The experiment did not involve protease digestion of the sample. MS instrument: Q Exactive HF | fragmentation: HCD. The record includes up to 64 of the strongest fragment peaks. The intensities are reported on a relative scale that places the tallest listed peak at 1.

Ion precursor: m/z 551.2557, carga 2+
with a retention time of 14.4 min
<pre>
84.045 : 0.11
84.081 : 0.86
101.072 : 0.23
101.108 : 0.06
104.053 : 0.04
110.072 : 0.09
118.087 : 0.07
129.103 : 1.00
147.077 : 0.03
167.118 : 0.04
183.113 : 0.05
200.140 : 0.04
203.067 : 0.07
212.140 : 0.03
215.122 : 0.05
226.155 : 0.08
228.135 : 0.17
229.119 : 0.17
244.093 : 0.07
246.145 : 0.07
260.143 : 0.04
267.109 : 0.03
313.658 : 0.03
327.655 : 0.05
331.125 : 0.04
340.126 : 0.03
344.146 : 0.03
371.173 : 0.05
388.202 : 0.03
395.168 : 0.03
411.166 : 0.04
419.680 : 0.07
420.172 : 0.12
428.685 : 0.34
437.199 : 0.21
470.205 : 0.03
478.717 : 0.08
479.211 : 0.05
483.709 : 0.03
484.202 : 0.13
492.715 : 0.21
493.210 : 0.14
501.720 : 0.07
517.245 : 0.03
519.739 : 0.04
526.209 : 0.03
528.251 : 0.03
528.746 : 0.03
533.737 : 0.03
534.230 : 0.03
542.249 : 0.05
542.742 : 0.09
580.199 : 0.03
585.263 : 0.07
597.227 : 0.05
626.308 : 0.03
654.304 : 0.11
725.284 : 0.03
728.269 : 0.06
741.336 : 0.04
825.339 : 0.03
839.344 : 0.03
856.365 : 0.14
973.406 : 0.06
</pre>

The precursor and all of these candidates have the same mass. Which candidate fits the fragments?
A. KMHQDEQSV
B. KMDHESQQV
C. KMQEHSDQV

Option C. Matches (b and y ions) = 4 for A, 7 for B and 14 for C.

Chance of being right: 0.99
Peak labels:
84.081 → immonium K-NH3
428.685 → b7++
101.072 → immonium Q
492.715 → b8++
229.119 → y2-NH3
228.135 → y2-H2O
856.365 → b7
484.202 → b8-NH3++
420.172 → b7-NH3++
654.304 → b5
84.045 → immonium E-H2O
542.742 → parent-NH3++
110.072 → immonium H
246.145 → y2
118.087 → y1
419.680 → b7-H2O++
585.263 → y5
101.108 → a1
973.406 → y8
542.249 → parent-H2O++
327.655 → b5++
371.173 → b6++
260.143 → b2
741.336 → b6
331.125 → int(SDQ)
104.053 → immonium M
388.202 → b3
340.126 → int(HSD)
825.339 → y7-NH3
526.209 → int(MQEH)
395.168 → int(QEH)
344.146 → y3-NH3
626.308 → a5
483.709 → b8-H2O++
517.245 → b4
839.344 → b7-NH3